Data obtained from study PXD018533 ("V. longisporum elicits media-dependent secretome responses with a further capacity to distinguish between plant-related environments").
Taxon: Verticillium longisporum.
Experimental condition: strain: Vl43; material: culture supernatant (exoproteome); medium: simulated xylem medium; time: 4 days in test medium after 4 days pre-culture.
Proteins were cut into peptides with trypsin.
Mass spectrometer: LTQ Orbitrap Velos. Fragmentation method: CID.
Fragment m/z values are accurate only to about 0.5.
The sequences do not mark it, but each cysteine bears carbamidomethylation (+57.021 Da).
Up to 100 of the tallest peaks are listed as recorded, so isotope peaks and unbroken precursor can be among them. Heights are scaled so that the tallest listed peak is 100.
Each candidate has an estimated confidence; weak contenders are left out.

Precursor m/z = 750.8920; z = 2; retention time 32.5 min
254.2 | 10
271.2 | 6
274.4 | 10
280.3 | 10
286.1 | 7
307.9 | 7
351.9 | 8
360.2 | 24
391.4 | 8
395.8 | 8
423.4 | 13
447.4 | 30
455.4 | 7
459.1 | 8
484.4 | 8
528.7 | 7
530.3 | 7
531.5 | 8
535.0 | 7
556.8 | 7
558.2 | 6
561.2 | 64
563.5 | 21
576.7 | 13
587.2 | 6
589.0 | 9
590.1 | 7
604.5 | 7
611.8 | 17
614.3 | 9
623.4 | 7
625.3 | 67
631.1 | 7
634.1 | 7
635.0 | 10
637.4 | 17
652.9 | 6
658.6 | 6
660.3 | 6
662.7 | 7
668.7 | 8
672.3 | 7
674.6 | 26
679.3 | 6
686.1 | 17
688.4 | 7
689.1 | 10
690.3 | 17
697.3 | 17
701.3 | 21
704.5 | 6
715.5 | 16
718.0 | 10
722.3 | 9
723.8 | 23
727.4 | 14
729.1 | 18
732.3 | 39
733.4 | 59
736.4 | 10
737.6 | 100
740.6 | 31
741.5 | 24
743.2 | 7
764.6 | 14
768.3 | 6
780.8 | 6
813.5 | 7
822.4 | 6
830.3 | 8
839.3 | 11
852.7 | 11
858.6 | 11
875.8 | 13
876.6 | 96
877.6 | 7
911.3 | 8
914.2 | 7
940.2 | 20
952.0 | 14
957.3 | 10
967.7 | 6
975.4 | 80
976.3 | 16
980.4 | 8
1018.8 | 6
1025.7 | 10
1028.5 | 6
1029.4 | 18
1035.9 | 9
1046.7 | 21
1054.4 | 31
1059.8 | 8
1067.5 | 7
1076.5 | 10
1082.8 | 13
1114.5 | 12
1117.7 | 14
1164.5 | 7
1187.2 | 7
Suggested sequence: AAIQAAVDSINSGQR [0.99]
Explained intensity: 34%
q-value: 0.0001
Protein match: Right handed beta helix domain-containing protein (HYQ45_008337, A0A8I2ZLP5)
Protein positions: 54-68
Protein's organism: Verticillium longisporum
Order not fixed by the main ion series: A2-I3, S9-I10, G13-R15
Peak assignments: y2-17 = 286.1; y3 = 360.2; y4 = 447.4; b5 = 455.4; y5 = 561.2; y12(2+) = 623.4; b7 = 625.3; y14(2+) = 715.5; b8-18 = 722.3; b8 = 740.6; y8 = 876.6; y8+i = 877.6; y9 = 975.4; y9+i = 976.3; y10-18 = 1028.5; y10 = 1046.7; b11 = 1054.4; y11 = 1117.7